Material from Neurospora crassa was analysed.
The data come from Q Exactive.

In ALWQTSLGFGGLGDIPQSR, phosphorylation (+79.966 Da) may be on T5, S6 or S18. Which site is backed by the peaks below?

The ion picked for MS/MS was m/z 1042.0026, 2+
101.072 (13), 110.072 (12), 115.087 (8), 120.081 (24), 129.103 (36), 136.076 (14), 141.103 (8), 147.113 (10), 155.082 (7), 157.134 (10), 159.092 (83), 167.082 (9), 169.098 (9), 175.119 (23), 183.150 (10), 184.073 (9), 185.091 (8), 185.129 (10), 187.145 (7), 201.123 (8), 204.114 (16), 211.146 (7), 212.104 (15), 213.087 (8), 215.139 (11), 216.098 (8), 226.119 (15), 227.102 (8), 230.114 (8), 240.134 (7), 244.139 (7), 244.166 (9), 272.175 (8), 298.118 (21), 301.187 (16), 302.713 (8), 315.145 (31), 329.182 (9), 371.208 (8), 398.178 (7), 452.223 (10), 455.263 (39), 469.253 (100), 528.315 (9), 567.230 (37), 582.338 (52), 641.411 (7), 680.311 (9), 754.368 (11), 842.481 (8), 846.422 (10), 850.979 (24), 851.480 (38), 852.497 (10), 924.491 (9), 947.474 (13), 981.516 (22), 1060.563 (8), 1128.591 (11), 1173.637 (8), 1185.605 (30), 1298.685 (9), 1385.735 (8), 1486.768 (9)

ALWQTSLGFGGLGDIPQS[+79.9663]R, with S18 as the site. The ions y4+ at 567.230 and y5+ at 680.311 fit S18 and not S6. The ion evidence from y4+ at 567.230 and y5+ at 680.311 matches a modified S18 and not a modification on T5.

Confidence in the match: 99%
Annotation: 175.12 = y1+ +R, 567.23 = y4+ +PQS[+79.9663], 680.31 = y5+ +I, 185.13 = b2+ +AL, 371.21 = b3+ +W, 244.14 = y2-H3PO4+, 469.25 = y4-H3PO4+, 582.34 = y5-H3PO4+, 924.49 = y9-H3PO4+, 981.52 = y10-H3PO4+, 1128.59 = y11-H3PO4+, 1185.61 = y12-H3PO4+, 1298.69 = y13-H3PO4+, 1486.77 = y15-H3PO4+, 157.13 = a2+, 183.15 = int IP-CO, 201.12 = int SL, 211.15 = int IP, 212.10 = int QT-H2O, 226.12 = int PQ, 230.11 = int QT, 315.15 = int WQ, 101.07 = imm Q, 120.08 = imm F, 159.09 = imm W